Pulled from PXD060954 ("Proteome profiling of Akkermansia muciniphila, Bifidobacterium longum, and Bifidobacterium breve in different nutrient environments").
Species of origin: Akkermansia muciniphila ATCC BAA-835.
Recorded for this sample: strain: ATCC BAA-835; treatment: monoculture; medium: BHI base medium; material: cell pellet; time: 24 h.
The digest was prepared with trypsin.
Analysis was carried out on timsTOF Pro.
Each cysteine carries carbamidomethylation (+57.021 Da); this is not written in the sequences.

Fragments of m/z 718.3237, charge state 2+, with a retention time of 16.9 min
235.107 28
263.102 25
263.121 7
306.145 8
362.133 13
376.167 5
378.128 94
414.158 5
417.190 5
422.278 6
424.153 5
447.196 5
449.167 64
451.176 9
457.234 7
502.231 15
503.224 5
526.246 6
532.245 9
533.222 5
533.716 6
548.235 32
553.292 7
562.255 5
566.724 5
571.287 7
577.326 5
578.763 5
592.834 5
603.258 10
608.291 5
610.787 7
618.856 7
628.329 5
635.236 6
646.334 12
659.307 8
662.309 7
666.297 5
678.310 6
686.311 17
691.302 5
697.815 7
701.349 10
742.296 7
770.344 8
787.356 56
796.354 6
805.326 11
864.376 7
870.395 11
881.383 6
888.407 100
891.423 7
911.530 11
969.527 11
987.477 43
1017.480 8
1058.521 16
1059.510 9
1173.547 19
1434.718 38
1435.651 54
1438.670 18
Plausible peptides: {"DFDAVTTDNFYK": "99%"}
Calculated mass: 1434.6303 Da; Error: +1.8 ppm; Backbone bonds with an ion: 7 of 11; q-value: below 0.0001; Protein: Sialate O-acetylesterase domain-containing protein (Amuc_0454, B2UNI0); Position in protein: 158-169; Species: Akkermansia muciniphila; Residues the ladder does not order: D1-F2, N9-K12
Ion assignments: 235.107 = a2; 263.102 = b2; 378.128 = b3; 449.167 = b4; 548.235 = b5; 571.287 = y4; 578.763 = y10-17^2+; 686.311 = y5; 770.344 = y6-17; 787.356 = y6; 870.395 = y7-18; 888.407 = y7; 987.477 = y8; 1058.521 = y9; 1173.547 = y10